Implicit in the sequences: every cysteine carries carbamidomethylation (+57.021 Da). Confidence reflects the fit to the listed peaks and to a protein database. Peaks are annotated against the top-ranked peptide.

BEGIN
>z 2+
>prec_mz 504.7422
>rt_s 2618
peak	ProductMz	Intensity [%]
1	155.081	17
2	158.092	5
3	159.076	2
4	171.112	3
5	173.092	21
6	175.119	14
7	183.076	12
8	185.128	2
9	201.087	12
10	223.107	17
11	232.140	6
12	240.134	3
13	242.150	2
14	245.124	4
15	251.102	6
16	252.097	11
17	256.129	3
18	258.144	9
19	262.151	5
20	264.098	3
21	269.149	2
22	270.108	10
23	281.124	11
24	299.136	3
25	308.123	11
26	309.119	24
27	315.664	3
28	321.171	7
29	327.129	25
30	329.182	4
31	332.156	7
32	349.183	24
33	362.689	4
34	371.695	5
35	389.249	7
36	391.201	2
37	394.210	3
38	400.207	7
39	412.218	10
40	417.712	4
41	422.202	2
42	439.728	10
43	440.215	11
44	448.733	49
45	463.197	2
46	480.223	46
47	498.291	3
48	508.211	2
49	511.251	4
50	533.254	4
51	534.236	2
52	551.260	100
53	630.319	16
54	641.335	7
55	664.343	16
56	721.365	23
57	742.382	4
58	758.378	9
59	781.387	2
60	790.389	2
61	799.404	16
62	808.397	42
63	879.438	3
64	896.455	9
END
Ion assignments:
- y1 +R, 175.119
- y2 +S, 262.151
- y3 +S, 349.183
- y4 +M, 480.223
- y5 +A, 551.260
- y6 +L, 664.343
- y7 +G, 721.365
- y8 +S, 808.397
- y9 +A, 879.438
- b2 +EA, 201.087
- y1-NH3, 158.092
- y2-NH3, 245.124
- y3-NH3, 332.156
- y4-NH3, 463.197
- y5-H2O, 533.254
- y5-NH3, 534.236
- y8-H2O, 790.389
- b2-H2O, 183.076
- b3-H2O, 270.108
- b4-H2O, 327.129
- b6-H2O, 511.251
- a2, 173.092
- internal-AS, 159.076
- internal-GL, 171.112
- internal-LA, 185.128
- internal-SGL-H2O, 240.134
- internal-GLA, 242.150
- internal-SGL, 258.144
- internal-ASGL, 329.182
Putative peptide: EASGLAMSSR
Conf.: 99%
Also possible: none
Modifications: none; Formula: C39H69N13O16S; Backbone bonds with an ion: 9 of 9; Neutral mass: 1007.470 Da

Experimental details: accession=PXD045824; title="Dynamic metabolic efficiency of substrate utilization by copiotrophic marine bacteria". The study covers Alteromonas macleodii and Ruegeria pomeroyi DSS-3. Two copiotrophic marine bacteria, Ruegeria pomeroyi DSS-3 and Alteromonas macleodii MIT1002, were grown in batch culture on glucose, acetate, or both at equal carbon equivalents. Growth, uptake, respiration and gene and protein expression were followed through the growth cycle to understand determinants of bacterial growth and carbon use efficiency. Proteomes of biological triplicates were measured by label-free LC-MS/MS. Experimental condition: strain: DSS-3; material: cells; medium: acetate. The sample was digested using trypsin. Instrument used: Orbitrap Fusion.